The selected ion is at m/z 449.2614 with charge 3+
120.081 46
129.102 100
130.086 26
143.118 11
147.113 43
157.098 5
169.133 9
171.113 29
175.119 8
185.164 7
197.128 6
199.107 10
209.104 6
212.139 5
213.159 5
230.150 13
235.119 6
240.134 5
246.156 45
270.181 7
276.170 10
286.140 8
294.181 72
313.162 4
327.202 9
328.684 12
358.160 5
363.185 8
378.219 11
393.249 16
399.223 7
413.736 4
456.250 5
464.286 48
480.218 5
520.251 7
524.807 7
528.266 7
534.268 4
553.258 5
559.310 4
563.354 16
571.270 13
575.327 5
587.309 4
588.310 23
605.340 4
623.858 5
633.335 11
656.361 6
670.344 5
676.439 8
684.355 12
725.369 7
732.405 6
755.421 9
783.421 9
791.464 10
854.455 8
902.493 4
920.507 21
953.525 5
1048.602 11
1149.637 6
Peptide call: VPTKEDLVAVFK
Match confidence: secure, 99%
Alternatives: none found
PTMs: none
Matched intensity: 71%
Backbone bonds with an ion: 11 of 11
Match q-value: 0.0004
Observed mass: 1344.762 Da
Order not shown by the fragments: none
Annotation: 120.081 imm(F), 129.102 y1-H2O, 130.086 y1-NH3, 143.118 VA-CO internal, 147.113 y1, 169.133 a2, 171.113 VA internal, 185.164 LV-CO internal, 197.128 b2, 199.107 PT internal, 212.139 TK-H2O internal, 213.159 LV internal, 230.150 TK internal, 270.181 a3, 276.170 y2-H2O, 294.181 y2, 327.202 PTK internal, 358.160 EDL internal, 393.249 y3, 399.223 DLVA internal, 464.286 y4, 524.807 y9++, 563.354 y5, 571.270 PTKED internal, 575.327 y10++, 623.858 y11++, 670.344 b6, 676.439 y6, 684.355 PTKEDL internal, 783.421 b7, 791.464 y7, 902.493 y8-H2O, 920.507 y8, 953.525 b9, 1048.602 y9

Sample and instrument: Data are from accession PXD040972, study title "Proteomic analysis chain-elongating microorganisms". A chain-elongating enrichment culture dominated by Clostridium kluyveri was grown in batch bioreactors with ethanol as the only substrate (or with added acetate or butyrate) to test whether the catabolic stoichiometry shifts, for example to direct ethanol-to-hexanoate conversion. Whole-cell shotgun proteomics compared biomass from the inoculum with samples taken at the start of later metabolic phases of the ethanol-only batch, each injected in technical replicate. Experimental condition: organism: Clostridium kluyveri-dominated enrichment culture; material: cell pellet; medium: mineral medium. The digesting enzyme was trypsin. Fragmentation: HCD; instrument: Q Exactive.